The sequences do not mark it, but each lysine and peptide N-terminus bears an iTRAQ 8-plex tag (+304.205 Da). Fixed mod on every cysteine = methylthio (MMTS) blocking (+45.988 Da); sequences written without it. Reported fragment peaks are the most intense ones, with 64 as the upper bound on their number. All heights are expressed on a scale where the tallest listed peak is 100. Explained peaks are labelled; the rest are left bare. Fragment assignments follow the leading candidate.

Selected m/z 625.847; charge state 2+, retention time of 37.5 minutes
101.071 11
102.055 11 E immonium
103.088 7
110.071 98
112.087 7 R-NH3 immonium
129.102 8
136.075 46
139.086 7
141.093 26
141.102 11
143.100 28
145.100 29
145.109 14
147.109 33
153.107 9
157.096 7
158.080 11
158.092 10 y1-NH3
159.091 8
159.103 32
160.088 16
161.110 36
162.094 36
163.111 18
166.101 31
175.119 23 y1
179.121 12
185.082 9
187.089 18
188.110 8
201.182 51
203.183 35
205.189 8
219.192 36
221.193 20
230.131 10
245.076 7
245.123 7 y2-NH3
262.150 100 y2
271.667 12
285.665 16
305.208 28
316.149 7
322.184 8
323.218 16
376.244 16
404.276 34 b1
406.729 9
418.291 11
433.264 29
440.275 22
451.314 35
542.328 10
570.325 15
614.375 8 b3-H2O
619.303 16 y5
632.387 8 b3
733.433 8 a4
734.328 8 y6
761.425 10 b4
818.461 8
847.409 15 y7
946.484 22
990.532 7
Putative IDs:
#1 VIDELN(deam)SR, 0.98
Bonds covered: 6 of 7; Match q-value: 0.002

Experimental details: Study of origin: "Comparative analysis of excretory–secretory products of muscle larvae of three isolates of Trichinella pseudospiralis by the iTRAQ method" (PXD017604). Origin (species): Trichinella pseudospiralis. Excretory-secretory products of muscle larvae from three geographic isolates of Trichinella pseudospiralis (Russia, USA, Australia) were compared by iTRAQ-based quantitative proteomics. Each isolate was labelled with two iTRAQ channels, and all six were pooled, so every run holds all isolates. Sample conditions: material: excretory-secretory products of muscle larvae; time: muscle larva stage; isolates mixed: USA, Australia, Russia (2 channels each). Digestion enzyme: trypsin. Acquired on Q Exactive.